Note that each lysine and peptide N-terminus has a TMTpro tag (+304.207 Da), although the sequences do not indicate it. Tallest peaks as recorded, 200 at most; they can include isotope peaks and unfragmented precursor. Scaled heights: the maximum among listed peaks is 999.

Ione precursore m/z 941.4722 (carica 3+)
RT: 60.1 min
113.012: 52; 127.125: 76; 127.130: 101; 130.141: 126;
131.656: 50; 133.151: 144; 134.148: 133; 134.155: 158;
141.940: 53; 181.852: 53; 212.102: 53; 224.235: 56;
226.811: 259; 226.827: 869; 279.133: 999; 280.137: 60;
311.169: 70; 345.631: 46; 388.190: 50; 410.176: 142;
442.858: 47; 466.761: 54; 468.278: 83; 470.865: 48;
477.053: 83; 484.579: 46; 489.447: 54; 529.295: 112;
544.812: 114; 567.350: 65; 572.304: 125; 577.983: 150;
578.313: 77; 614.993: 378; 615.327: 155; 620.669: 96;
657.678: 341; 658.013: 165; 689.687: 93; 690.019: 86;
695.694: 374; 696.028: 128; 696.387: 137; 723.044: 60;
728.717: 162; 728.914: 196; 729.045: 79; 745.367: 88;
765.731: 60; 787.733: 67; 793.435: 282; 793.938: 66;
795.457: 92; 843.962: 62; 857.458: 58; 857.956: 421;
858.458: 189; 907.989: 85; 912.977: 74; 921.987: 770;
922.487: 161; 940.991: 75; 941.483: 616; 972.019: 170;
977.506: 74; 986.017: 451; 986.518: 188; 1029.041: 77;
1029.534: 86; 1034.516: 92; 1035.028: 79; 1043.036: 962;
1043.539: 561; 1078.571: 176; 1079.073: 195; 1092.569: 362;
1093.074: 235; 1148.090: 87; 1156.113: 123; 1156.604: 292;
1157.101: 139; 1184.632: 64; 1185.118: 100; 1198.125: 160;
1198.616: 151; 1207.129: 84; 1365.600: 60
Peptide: YVEVHRPLSAEEQQNVQTMPY, probability 99%
Modified residues: only the fixed ones
Theoretical neutral mass: 2821.4030 Da
Precursor mass error: -2.9 ppm
Intensity explained: 55%
Precursor neutral mass: 2821.395 Da
Termini: one end was not made by the enzyme
Order not shown by the fragments: P7-A10, P20-Y21
Ions assigned: y2 (279.133) | y3 (410.176) | b1 (468.278) | b2 (567.350) | b3 (696.387) | b4 (795.457) | b5^2 (466.761) | b6^2 (544.812) | b10^2 (728.914) | b11^2 (793.435) | b12^2 (857.956) | b13^2 (921.987) | b14^2 (986.017) | b15^2 (1043.036) | b16^2 (1092.569) | b17^2 (1156.604) | b18^2 (1207.129) | b13-H2O^2 (912.977) | b14-NH3^2 (977.506) | b15-NH3^2 (1034.516) | b17-NH3^2 (1148.090) | b18-H2O^2 (1198.125) | reporter ion (127.125) | reporter ion (127.130) | reporter ion (130.141) | reporter ion (133.151) | reporter ion (134.148) | reporter ion (134.155) | y2 M+1 (280.137) | b11^2 M+1 (793.938) | b12^2 M+1 (858.458) | b13^2 M+1 (922.487) | b14^2 M+1 (986.518) | b15^2 M+1 (1043.539) | b16^2 M+1 (1093.074) | b17^2 M+1 (1157.101)

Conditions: Peptides were generated by digestion with trypsin. The instrument was Orbitrap Fusion Lumos.